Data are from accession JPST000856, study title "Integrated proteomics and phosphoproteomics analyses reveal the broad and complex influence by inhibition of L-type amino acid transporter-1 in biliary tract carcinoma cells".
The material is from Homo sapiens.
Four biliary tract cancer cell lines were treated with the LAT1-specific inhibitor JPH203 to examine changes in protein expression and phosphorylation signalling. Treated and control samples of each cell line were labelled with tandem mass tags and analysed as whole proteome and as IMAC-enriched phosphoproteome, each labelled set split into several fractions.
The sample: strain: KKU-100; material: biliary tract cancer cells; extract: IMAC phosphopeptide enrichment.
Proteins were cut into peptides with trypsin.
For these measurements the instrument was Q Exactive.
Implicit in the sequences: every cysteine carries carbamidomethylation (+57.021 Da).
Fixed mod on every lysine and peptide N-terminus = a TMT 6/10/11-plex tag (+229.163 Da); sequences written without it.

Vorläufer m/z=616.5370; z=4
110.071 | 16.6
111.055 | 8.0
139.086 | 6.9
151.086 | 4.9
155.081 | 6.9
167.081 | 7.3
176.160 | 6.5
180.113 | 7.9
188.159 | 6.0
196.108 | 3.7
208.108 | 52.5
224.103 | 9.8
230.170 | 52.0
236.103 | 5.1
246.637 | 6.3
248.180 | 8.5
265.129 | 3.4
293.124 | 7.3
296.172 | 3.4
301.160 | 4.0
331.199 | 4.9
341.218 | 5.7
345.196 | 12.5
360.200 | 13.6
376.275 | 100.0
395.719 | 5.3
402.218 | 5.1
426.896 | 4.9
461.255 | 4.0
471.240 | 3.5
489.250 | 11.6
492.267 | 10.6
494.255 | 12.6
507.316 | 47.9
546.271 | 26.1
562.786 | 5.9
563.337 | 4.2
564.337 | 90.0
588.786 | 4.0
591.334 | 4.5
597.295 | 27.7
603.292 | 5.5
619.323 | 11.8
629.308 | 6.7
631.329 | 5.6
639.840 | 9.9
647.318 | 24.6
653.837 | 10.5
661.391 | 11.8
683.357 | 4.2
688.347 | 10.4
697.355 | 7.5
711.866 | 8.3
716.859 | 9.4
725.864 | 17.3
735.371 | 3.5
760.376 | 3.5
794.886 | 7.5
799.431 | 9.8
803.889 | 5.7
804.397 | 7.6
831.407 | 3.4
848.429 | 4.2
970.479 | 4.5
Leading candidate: DGSGTPSRHS(+79.97)LSGSS(+79.97)PGMK - good, 85%; else DGSGTPSRHS(+79.97)LSGS(+79.97)SPGMK - speculative, 15%
The site of the modification is ambiguous.
PTMs: phosphorylation on S10 and phosphorylation on S15
Intensity explained: 64%
Species: Homo sapiens
Order not shown by the fragments: P6-S7, S10-S15
Assigned peaks, taking the likeliest candidate: {"110.071": "imm. H", "155.081": "int PG", "230.170": "tag ion", "331.199": "y4^2", "345.196": "b1", "376.275": "y1", "402.218": "b2", "461.255": "a3", "471.240": "b3-H2O", "489.250": "b3", "494.255": "b8^2", "507.316": "y2", "546.271": "b4", "562.786": "b9^2", "564.337": "y3", "597.295": "b10-H3PO4^2", "619.323": "a5", "629.308": "b5-H2O", "647.318": "b5", "653.837": "b11-H3PO4^2", "661.391": "y4", "697.355": "b12-H3PO4^2", "725.864": "b13-H3PO4^2", "831.407": "b7", "970.479": "b8-NH3"}